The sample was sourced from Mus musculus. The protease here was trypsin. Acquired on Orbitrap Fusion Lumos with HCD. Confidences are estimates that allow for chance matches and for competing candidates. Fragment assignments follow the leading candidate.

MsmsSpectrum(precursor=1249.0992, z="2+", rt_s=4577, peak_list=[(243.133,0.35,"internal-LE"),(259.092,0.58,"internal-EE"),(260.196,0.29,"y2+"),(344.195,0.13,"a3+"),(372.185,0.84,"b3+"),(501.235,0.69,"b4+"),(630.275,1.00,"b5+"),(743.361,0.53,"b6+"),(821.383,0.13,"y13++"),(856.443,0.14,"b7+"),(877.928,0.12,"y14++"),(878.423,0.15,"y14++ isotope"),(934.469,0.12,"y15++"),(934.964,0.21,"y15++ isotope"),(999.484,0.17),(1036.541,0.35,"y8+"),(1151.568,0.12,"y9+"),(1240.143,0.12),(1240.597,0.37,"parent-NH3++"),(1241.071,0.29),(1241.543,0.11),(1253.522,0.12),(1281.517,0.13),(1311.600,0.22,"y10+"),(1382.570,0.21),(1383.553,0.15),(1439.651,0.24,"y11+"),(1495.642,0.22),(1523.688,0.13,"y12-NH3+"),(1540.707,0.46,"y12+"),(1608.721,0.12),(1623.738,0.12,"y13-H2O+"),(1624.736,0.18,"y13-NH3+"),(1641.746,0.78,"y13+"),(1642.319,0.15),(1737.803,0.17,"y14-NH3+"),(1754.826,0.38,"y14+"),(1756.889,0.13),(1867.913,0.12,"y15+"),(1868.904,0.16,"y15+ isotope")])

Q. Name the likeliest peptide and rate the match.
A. {"(-17.03)-QFLEELLTTQC(+57.02)DRFSQEEIK": 0.99}

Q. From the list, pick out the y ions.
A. y2, y8, y9, y10, y11, y12, y13, y14 and y15.

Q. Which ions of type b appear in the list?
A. b3, b4, b5, b6 and b7.

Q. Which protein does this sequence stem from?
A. Myosin regulatory light chain 11 (Myl11, P97457), residues 118 to 137; number of other genes with the same peptide: 1.

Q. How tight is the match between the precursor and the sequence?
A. A theoretical m/z of 1249.0994 puts the error at -0.2 ppm.